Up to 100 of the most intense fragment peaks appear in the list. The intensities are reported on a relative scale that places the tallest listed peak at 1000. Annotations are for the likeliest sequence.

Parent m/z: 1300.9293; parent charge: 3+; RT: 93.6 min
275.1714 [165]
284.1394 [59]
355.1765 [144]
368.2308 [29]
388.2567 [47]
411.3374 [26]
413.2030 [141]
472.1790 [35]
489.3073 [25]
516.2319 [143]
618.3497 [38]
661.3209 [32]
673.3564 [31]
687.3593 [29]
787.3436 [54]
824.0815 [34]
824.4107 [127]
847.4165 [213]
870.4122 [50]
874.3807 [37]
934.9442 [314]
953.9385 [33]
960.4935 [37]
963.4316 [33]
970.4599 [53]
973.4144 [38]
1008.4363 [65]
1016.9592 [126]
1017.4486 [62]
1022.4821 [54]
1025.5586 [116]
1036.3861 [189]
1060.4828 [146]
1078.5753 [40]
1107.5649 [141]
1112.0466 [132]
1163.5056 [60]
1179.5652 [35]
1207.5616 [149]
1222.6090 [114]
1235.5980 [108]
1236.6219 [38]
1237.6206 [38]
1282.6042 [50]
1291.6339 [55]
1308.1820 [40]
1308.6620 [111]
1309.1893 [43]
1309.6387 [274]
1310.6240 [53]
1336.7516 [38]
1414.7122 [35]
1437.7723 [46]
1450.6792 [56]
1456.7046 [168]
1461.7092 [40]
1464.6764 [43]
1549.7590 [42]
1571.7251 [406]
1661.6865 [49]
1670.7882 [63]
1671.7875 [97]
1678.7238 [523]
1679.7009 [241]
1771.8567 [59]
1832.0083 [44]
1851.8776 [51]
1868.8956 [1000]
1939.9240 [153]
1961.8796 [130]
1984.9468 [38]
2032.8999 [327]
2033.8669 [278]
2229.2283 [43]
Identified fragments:
y3 275.1714
y4 388.2567
y5 489.3073
y6 618.3497
y8 847.4165
y9 960.4935
y10 1107.5649
y11 1222.6090
y12 1309.6387
y13 1456.7046
y14 1571.7251
y15 1670.7882
y16 1771.8567
y17 1868.8956
y17++ 934.9442
y18 1939.9240
y18++ 970.4599
y20++ 1112.0466
b4 516.2319
b7 787.3436
b8 874.3807
b10 1060.4828
b11 1207.5616
b15 1678.7238
b17 1961.8796
b18 2032.8999
b18++ 1016.9592
y12-H2O 1291.6339
y17-NH3 1851.8776
y26-H2O++ 1461.7092
b15-NH3 1661.6865
b18-NH3++ 1008.4363
int PW 284.1394
int PWA 355.1765
int PTVD 413.2030
int NQND 472.1790
y15 M+1 1671.7875
Best candidate: KEEEPSSSSVFNQNDPWAPTVDFSDFINN(+0.98)ETIAGK
Assignment confidence: weak, 50%
Lower-ranked matches: KEEEPSSSSVFNQNDPWAPTVDFSDFIN(+0.98)NETIAGK [weak, 45%]
Localization is not certain.
From protein: Amine oxidase [copper-containing] 3 (AOC3, Q16853)
Residues: 638-672

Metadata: Species sampled: Homo sapiens. The sample: material: lung tissue; clinical group: lung adenocarcinoma tumor; method: nanoLC-MS/MS, Q Exactive Plus, data-dependent, label-free. The protein sample was treated with trypsin for digestion. Peptides were fragmented with HCD.